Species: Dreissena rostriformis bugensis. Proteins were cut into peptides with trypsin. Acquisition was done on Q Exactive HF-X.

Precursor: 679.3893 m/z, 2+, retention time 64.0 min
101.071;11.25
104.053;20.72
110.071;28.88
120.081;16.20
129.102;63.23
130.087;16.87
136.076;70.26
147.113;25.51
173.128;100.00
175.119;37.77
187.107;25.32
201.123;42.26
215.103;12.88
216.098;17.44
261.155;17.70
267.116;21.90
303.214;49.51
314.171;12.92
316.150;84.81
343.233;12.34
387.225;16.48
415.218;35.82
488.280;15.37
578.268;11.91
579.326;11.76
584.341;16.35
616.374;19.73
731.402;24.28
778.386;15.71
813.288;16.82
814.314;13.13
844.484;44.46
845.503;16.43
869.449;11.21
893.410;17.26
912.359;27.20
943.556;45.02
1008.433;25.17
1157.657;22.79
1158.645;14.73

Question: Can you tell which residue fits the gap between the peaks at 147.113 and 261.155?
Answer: Delta = 114.042; match: asparagine (N) (residue mass 114.043).

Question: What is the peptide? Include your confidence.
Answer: {"SIDVVLDKGAVNK": "very high"}

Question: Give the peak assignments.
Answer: 173.128 a2 | 316.150 b3 | 129.102 y1-H2O | 943.556 y9 | 844.484 y8 | 201.123 b2 | 415.218 b4 | 147.113 y1 | 187.107 int DV-CO | 731.402 y7 | 1157.657 y11 | 616.374 y6 | 261.155 y2 | 130.087 y1-NH3 | 387.225 a4 | 488.280 y5 | 314.171 int DVV | 215.103 int DV | 579.326 y11 2+